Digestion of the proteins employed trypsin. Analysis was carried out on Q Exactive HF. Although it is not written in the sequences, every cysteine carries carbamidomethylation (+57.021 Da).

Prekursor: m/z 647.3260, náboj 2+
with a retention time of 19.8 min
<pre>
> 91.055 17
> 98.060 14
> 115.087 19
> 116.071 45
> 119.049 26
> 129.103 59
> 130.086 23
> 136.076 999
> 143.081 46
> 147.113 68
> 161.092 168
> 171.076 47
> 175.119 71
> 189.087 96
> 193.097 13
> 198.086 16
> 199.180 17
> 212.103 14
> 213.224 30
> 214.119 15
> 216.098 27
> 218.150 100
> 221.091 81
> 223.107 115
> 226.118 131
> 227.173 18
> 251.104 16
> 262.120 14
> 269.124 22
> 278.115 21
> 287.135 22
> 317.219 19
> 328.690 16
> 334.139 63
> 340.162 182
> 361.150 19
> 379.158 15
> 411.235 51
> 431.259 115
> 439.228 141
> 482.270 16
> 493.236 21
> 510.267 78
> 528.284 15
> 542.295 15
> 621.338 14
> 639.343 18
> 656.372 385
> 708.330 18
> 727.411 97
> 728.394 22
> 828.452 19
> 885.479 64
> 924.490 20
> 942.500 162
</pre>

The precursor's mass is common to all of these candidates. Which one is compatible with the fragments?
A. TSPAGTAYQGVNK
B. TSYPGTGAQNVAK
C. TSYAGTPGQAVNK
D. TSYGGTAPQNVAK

D

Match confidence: very strong
Ions assigned: 129.103 is y1-18, 130.086 is y1-17, 136.076 is imm(Y), 147.113 is y1, 161.092 is a2, 171.076 is b2-18, 189.087 is b2, 193.097 is int YG-28, 198.086 is int GGT-18, 214.119 is int NV, 216.098 is int GGT, 218.150 is y2, 221.091 is int YG, 223.107 is int SY-28, 226.118 is int PQ, 251.104 is int SY, 278.115 is int YGG, 287.135 is int GGTA, 317.219 is y3, 328.690 is y6(2+), 334.139 is b3-18, 340.162 is int PQN, 431.259 is y4, 439.228 is int PQNV, 510.267 is int PQNVA, 542.295 is y5-17, 639.343 is y6-17, 656.372 is y6, 727.411 is y7, 828.452 is y8, 885.479 is y9, 924.490 is y10-18, 942.500 is y10